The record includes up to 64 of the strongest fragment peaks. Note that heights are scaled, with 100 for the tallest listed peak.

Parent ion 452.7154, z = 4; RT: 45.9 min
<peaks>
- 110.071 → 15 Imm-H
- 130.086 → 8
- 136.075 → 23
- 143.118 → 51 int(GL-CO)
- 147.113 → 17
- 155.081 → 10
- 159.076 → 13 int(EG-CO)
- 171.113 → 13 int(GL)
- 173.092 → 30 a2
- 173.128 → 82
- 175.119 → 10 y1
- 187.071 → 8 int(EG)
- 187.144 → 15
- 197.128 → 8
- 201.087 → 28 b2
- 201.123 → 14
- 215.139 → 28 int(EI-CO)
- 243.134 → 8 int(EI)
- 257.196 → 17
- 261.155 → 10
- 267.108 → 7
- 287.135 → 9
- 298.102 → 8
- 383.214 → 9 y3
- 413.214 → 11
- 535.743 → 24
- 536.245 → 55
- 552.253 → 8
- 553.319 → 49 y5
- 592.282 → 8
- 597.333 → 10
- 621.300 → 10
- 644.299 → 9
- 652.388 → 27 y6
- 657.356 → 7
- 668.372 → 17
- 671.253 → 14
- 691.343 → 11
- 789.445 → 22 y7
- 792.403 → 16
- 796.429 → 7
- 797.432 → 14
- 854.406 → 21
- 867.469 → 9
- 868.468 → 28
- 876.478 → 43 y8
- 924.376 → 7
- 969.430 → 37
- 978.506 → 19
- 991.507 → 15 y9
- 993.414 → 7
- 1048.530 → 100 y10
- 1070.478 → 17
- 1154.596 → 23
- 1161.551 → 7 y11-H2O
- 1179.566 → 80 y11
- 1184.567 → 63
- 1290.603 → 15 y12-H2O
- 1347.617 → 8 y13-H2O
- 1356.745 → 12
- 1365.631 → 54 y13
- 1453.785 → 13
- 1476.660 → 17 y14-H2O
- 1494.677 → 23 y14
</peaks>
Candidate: AEIEGEMGDSHVGLHAR [99%]
Calculated mass: 1806.8319 Da; Bond coverage: 12 of 16; Precursor neutral mass: 1806.832 Da; Residues the ladder does not order: A1-E2, G5-E6, G13-L14, H15-A16
Looks chimeric with: SISAQAQAALHEK (3+, m/z 451.91): y1 147.113, b2 201.123, y3 413.214, y5 597.333, y6 668.372, y7 796.429, y8 867.469

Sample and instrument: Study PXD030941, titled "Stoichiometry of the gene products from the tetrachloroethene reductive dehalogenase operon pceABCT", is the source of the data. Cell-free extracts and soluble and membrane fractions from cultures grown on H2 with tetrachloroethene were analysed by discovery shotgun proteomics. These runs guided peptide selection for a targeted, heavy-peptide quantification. Peptides were generated by digestion with trypsin. Spectra from Orbitrap Exploris 480.